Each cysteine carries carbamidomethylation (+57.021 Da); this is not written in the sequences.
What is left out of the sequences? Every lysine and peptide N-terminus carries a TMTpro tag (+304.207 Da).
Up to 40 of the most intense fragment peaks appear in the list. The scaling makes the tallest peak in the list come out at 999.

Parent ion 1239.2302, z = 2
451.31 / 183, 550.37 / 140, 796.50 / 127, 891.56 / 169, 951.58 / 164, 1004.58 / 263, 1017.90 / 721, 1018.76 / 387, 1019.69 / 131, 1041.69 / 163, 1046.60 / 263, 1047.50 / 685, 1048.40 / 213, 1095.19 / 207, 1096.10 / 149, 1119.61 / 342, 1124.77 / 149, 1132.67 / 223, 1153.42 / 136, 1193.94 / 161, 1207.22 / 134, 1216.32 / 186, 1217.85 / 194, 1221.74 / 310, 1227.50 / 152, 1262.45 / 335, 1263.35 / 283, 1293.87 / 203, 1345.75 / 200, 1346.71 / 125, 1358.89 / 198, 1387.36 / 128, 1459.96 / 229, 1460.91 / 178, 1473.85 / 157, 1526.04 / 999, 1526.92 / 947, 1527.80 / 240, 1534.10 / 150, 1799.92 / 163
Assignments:
y1: 451.31
y2: 550.37
y7: 1132.67
y9: 1358.89
y10: 1473.85
b6: 891.56
b7: 1004.58
b8: 1119.61
b10: 1345.75
b11: 1459.96
b14: 1799.92
b10 13C: 1346.71
b11 13C: 1460.91
Best match: EISGEAIDLINNLLQVK (0.99)
Modified residues: only the fixed ones | Error: +2.4 ppm | Explained intensity: 25% | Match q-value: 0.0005 | Protein match: Serine/threonine-protein kinase D3 (PRKD3, O94806) | Residues: 800-816 | Residues the ladder does not order: E1-A6, N12-L14

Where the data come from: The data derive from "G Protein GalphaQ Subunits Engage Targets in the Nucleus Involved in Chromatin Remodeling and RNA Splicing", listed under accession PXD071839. The biological source of the sample is Homo sapiens. Sample details: strain: HEK293A; material: cells; extract: streptavidin pulldown of biotinylated proteins; multiplexed conditions: Galphaq(Q209L)-TurboID, Galphaq(wild type)-TurboID, TurboID-CaaX control. Peptides were produced with trypsin as the protease. Data were collected with CID fragmentation on Orbitrap Fusion. Fragments were measured at unit resolution, so match them within 0.5 m/z.